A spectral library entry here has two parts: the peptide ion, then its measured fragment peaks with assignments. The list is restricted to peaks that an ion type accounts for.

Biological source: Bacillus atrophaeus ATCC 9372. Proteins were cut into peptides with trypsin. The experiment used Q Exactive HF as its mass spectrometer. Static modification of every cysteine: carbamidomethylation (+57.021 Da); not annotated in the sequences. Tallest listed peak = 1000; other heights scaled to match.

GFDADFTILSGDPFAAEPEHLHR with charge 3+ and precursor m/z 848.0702
175.119|263 (y1)
177.102|329 (a2)
187.071|77 (int(DA))
187.144|105 (int(TI-CO))
201.124|93 (int(LS))
205.097|183 (b2)
215.139|105 (int(TI))
217.134|148 (int(PF-CO))
245.130|97 (int(PF))
302.099|141 (int(DAD))
312.179|106 (y2)
316.165|134 (int(PFA))
320.124|336 (b3)
387.204|76 (int(PFAA))
425.263|104 (y3)
506.187|128 (b5)
516.247|105 (int(PFAAE))
530.270|112 (y9++)
562.322|214 (y4)
652.330|770 (y11++)
709.844|88 (y12++)
738.353|116 (y13++)
770.411|81 (y6-H2O)
781.871|157 (y14++)
782.370|202 (y14++ iso1)
788.415|1000 (y6)
838.408|289 (y15++)
894.953|118 (y16++)
917.452|332 (y7)
945.478|205 (y17++)
988.500|413 (y8)
1059.530|261 (y9)
1303.654|596 (y11)
1475.695|86 (y13)
1562.746|131 (y14)
Conf.: secure

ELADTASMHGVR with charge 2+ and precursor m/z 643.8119
102.055|53 (a1)
173.092|41 (int(TA))
175.118|172 (y1)
185.128|32 (int(LA))
187.071|73 (int(AD))
189.088|37 (int(DT-CO))
215.139|1000 (a2)
217.082|64 (int(DT))
225.122|155 (b2-H2O)
243.134|327 (b2)
270.107|100 (int(ADT-H2O))
274.185|39 (y2)
288.118|90 (int(ADT))
296.161|124 (b3-H2O)
300.155|54 (int(LAD))
314.170|54 (b3)
331.208|286 (y3)
343.673|40 (y6++)
379.191|75 (y7++)
411.188|47 (b4-H2O)
420.712|72 (y8-H2O++)
429.195|29 (b4)
429.715|163 (y8++)
468.268|308 (y4)
487.228|109 (y9++)
512.231|131 (b5-H2O)
513.743|73 (y10-H2O++)
514.237|62 (y10-NH3++)
522.748|237 (y10++)
530.242|35 (b5)
583.274|31 (b6-H2O)
599.306|177 (y5)
601.283|30 (b6)
634.803|119 (prec-H2O++)
686.339|636 (y6)
757.376|547 (y7)
858.423|507 (y8)
955.431|68 (y9-H2O)
973.451|506 (y9)
1044.485|581 (y10)
Conf.: secure

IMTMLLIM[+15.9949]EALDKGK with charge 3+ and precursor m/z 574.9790
129.102|287 (y1-H2O)
130.086|76 (y1-NH3)
147.113|95 (y1)
199.180|166 (int(LL-CO))
204.134|154 (y2)
205.100|256 (int(MT-CO))
215.085|67 (int(MT-H2O))
217.136|1000 (a2)
227.175|115 (int(LL))
233.095|489 (int(MT))
244.128|57 (int(DK))
245.131|281 (b2)
277.085|49 (int(M[+15.9949]E))
328.169|76 (b3-H2O)
332.228|275 (y3)
346.126|123 (int(MTM-H2O))
346.179|439 (b3)
348.121|48 (int(M[+15.9949]EA))
358.216|89 (int(MLL))
364.135|86 (int(MTM))
447.255|169 (y4)
454.235|89 (y8++)
459.266|145 (int(TMLL))
477.221|71 (b4)
510.772|83 (y9++)
560.340|146 (y5)
567.314|98 (y10++)
590.304|64 (b5)
623.858|180 (y11++)
631.376|166 (y6)
685.374|83 (b6-H2O)
689.374|75 (y12++)
707.897|93 (y13-CH4SO++)
739.899|242 (y13++)
742.407|61 (y7-H2O)
760.421|238 (y7)
773.421|63 (y14-CH4SO++)
796.414|59 (y14-H2O++)
798.454|43 (b7-H2O)
805.419|123 (y14++)
843.455|231 (y8-CH4SO)
907.453|385 (y8)
956.536|199 (y9-CH4SO)
1020.539|309 (y9)
1133.620|187 (y10)
1182.705|66 (y11-CH4SO)
1246.698|94 (y11)
Conf.: secure

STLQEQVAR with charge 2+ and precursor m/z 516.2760
72.081|90 (V immonium)
84.045|34 (E-H2O immonium)
86.097|1000 (L/I immonium)
101.071|62 (Q immonium)
161.091|123 (a2)
171.076|55 (b2-H2O)
175.119|175 (y1)
187.144|240 (int(TL-CO))
189.086|125 (b2)
197.128|71 (int(TL-H2O))
215.138|99 (int(TL))
242.149|98 (int(LQ))
246.155|82 (y2)
284.158|149 (b3-H2O)
345.225|46 (y3)
356.687|36 (y6-H2O++)
357.184|40 (y6-NH3++)
422.237|85 (y7++)
473.283|85 (y4)
602.323|326 (y5)
713.354|102 (y6-NH3)
730.384|309 (y6)
843.472|130 (y7)
Conf.: secure